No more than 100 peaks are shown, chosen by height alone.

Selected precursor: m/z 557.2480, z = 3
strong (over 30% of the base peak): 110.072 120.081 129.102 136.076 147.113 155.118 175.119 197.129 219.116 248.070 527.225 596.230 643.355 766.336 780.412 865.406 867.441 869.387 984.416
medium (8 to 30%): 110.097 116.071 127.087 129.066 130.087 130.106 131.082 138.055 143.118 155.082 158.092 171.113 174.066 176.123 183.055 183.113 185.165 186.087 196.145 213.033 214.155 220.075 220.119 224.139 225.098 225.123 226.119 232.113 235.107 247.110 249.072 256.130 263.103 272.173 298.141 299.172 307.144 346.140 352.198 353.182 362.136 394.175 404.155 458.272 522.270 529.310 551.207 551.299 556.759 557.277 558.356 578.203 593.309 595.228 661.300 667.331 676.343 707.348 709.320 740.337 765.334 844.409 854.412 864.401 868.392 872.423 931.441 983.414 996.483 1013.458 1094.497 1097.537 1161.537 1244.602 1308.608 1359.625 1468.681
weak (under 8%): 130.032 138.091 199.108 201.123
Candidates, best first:
  M(ox)VDFTESHNASIM(ox)R | 0.99
PTMs: oxidation on M1 and oxidation on M13; Molecular formula: C68H108N20O25S2; Theoretical neutral mass: 1668.7236 Da; Precursor mass error: -0.9 ppm; Explained intensity: 32%
Assignments: 175.119 (y1 +R); 522.270 (y4 +SIM(ox)); 593.309 (y5 +A); 707.348 (y6 +N); 844.409 (y7 +H); 931.441 (y8 +S); 1161.537 (y10 +TE); 1308.608 (y11 +F); 247.110 (b2 +M(ox)V); 362.136 (b3 +D); 158.092 (y1-NH3); 458.272 (y4-CH4SO); 529.310 (y5-CH4SO); 643.355 (y6-CH4SO); 780.412 (y7-CH4SO); 867.441 (y8-CH4SO); 996.483 (y9-CH4SO); 1097.537 (y10-CH4SO); 1244.602 (y11-CH4SO); 1359.625 (y12-CH4SO); 183.113 (b2-CH4SO); 298.141 (b3-CH4SO); 219.116 (a2); 110.072 (immonium H); 120.081 (immonium F); 176.123 (y1 iso1); 220.119 (a2 iso1)

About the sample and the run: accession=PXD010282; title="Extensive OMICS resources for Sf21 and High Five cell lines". Organisms in this study: Spodoptera frugiperda and Trichoplusia ni. Sample conditions: strain: Sf21; material: cells; extract: tryptic peptides, high pH reversed-phase prefractionated; method: MaxQuant Andromeda peak list, HCD FTMS. Protease used: trypsin. Charge deconvolution was applied to those fragments whose charge was readable.